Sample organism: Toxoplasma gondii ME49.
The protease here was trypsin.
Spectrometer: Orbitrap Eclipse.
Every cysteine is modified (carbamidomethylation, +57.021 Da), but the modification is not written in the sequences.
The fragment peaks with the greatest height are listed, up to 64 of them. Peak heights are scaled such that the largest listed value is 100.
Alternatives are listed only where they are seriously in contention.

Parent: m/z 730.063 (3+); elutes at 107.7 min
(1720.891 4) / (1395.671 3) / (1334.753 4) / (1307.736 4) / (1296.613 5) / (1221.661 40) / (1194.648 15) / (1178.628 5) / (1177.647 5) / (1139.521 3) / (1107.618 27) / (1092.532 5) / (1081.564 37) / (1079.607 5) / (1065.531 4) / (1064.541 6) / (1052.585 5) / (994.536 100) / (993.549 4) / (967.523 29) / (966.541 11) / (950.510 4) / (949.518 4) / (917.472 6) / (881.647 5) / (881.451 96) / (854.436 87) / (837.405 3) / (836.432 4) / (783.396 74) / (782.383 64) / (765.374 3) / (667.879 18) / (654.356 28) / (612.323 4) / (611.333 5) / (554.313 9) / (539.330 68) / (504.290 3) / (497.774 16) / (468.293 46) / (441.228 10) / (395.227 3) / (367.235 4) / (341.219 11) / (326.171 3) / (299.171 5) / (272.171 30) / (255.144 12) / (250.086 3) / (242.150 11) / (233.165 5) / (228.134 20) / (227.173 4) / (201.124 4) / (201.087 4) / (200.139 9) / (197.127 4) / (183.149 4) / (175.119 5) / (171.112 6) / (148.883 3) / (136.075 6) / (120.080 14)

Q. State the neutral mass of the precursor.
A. Taking the proton mass 1.00728 off the m/z and then multiplying by 3 gives 2187.167 Da.

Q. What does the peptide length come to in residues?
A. The peptide has 19 residues.

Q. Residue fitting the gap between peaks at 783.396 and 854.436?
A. Here the gap is 71.040, a match for alanine (A) with its residue mass of 71.037.

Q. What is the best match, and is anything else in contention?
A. RIFSYDVILNLAEDAPVPR
Probability: 99%

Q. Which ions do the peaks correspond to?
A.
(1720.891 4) [b15] / (1395.671 3) [n/a] / (1334.753 4) [b11] / (1307.736 4) [y12] / (1296.613 5) [n/a] / (1221.661 40) [b10] / (1194.648 15) [y11] / (1178.628 5) [n/a] / (1177.647 5) [n/a] / (1139.521 3) [n/a] / (1107.618 27) [b9] / (1092.532 5) [n/a] / (1081.564 37) [y10] / (1079.607 5) [n/a] / (1065.531 4) [n/a] / (1064.541 6) [y10-NH3] / (1052.585 5) [n/a] / (994.536 100) [b8] / (993.549 4) [n/a] / (967.523 29) [y9] / (966.541 11) [a8] / (950.510 4) [n/a] / (949.518 4) [y9-H2O] / (917.472 6) [n/a] / (881.647 5) [n/a] / (881.451 96) [b7] / (854.436 87) [y8] / (837.405 3) [y8-NH3] / (836.432 4) [y8-H2O] / (783.396 74) [y7] / (782.383 64) [b6] / (765.374 3) [n/a] / (667.879 18) [b11++] / (654.356 28) [y6] / (612.323 4) [n/a] / (611.333 5) [b10++] / (554.313 9) [b9++] / (539.330 68) [y5] / (504.290 3) [b4] / (497.774 16) [b8++] / (468.293 46) [y4] / (441.228 10) [b7++] / (395.227 3) [n/a] / (367.235 4) [n/a] / (341.219 11) [ILN internal] / (326.171 3) [n/a] / (299.171 5) [NLA internal] / (272.171 30) [y2] / (255.144 12) [y2-NH3] / (250.086 3) [n/a] / (242.150 11) [n/a] / (233.165 5) [n/a] / (228.134 20) [LN internal] / (227.173 4) [IL internal] / (201.124 4) [n/a] / (201.087 4) [AE internal] / (200.139 9) [LN-CO internal] / (197.127 4) [PV internal] / (183.149 4) [n/a] / (175.119 5) [y1] / (171.112 6) [n/a] / (148.883 3) [n/a] / (136.075 6) [imm. Y] / (120.080 14) [imm. F]